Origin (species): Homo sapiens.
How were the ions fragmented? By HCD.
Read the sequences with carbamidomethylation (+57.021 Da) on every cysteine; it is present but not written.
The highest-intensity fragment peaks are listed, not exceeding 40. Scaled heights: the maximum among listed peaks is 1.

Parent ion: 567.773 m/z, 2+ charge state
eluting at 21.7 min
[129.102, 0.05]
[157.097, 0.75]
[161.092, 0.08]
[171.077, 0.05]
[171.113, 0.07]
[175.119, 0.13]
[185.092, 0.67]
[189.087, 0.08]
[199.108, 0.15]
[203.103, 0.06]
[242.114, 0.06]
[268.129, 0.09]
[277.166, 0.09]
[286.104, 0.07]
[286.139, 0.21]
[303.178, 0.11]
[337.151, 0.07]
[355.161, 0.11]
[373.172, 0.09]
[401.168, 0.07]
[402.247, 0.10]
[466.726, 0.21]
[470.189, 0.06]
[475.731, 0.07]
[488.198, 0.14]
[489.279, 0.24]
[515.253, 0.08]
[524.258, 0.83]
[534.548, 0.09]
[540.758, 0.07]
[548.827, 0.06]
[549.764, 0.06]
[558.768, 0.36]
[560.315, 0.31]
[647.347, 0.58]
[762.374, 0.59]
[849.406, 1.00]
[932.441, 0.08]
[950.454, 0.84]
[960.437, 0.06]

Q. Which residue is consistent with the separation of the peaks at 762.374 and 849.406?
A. Peak-to-peak difference 87.032; matches serine (S), residue mass 87.032.

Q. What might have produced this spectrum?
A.
* SPTSDSASVQR (confidence 99%)

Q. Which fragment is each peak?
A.
175.119 y_1 +R
303.178 y_2 +Q
402.247 y_3 +V
489.279 y_4 +S
560.315 y_5 +A
647.347 y_6 +S
762.374 y_7 +D
849.406 y_8 +S
950.454 y_9 +T
475.731 y_9++
524.258 y_10++ +P
185.092 b_2 +SP
286.139 b_3 +T
373.172 b_4 +S
488.198 b_5 +D
932.441 y_9-H2O
466.726 y_9-H2O++
515.253 y_10-H2O++
268.129 b_3-H2O
355.161 b_4-H2O
470.189 b_5-H2O
157.097 a_2
558.768 p-H2O++
161.092 int. TS-CO
171.077 int. TS-H2O
171.113 int. PT-CO
189.087 int. TS
199.108 int. PT
401.168 int. PTSD

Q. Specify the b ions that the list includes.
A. b2, b3, b4 and b5.

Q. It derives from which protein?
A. AN1-type zinc finger protein 5 (ZFAND5, O76080), residues 58 to 68.

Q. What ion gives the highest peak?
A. For m/z 849.406, the assignment is y_8: the last 8 residues (SDSASVQR), charge 1+.